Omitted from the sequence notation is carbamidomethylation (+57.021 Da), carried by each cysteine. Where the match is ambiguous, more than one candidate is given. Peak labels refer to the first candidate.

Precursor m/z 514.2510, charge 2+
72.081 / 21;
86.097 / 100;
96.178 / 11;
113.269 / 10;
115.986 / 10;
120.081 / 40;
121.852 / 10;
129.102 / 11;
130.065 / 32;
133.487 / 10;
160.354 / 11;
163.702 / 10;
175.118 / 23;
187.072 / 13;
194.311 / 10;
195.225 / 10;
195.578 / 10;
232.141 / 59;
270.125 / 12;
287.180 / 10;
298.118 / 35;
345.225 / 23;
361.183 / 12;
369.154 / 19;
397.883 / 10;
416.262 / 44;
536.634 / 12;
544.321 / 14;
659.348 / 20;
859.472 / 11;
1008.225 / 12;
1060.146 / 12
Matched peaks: 86.097 = immonium L/I; 175.118 = y1; 187.072 = int AD; 232.141 = y2; 270.125 = a2; 298.118 = b2; 345.225 = y3; 369.154 = b3; 416.262 = y4; 544.321 = y5; 659.348 = y6
Likeliest peptide: [-17.0265]-QWADQALGR (very high, 99%)
Formula: C45H66N14O14; Precursor error: -0.8 ppm; Explained intensity: 56%; Order not shown by the fragments: Q1-W2

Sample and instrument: In terms of species, the sample is from Pseudomonas aeruginosa BWHPSA046. Experimental condition: strain: PAO1; material: total cell lysate; extract: streptavidin enrichment of desthiobiotin-clicked proteins. The digest was prepared with trypsin. The instrument in this experiment was Q Exactive Plus. Where isotope peaks gave a fragment's charge, it was converted to its singly charged m/z.